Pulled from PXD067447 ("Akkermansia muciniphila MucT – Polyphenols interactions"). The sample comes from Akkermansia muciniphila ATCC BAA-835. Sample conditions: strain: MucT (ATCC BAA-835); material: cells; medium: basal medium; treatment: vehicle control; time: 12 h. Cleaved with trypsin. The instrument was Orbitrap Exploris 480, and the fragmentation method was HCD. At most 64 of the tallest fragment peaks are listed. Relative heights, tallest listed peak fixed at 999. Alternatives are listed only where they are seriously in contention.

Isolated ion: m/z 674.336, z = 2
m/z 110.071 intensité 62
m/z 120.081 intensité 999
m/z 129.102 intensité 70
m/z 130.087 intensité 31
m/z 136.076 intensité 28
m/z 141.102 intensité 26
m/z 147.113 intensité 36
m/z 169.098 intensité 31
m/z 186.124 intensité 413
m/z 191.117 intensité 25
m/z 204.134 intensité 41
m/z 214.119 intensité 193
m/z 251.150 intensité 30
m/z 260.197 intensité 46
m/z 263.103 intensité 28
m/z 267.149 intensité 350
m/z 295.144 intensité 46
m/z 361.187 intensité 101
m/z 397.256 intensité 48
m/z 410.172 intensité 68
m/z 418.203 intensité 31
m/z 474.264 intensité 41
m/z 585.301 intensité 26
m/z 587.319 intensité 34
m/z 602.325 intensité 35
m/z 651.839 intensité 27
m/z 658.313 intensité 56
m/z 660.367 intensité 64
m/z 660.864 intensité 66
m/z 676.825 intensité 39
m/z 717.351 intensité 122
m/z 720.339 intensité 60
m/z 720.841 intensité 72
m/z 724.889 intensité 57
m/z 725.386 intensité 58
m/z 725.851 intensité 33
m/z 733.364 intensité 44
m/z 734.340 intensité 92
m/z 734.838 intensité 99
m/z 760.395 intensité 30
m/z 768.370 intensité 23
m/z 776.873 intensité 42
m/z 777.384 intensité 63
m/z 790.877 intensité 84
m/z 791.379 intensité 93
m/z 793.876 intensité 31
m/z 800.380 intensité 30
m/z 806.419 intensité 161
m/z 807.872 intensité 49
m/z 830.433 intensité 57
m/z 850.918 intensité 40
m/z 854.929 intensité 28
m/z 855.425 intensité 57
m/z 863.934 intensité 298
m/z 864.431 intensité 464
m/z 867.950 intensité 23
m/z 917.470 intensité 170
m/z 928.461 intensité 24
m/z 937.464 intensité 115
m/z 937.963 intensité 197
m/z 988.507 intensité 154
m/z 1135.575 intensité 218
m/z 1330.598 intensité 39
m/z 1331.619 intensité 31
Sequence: no confident match
Precursor neutral mass: 1346.657 Da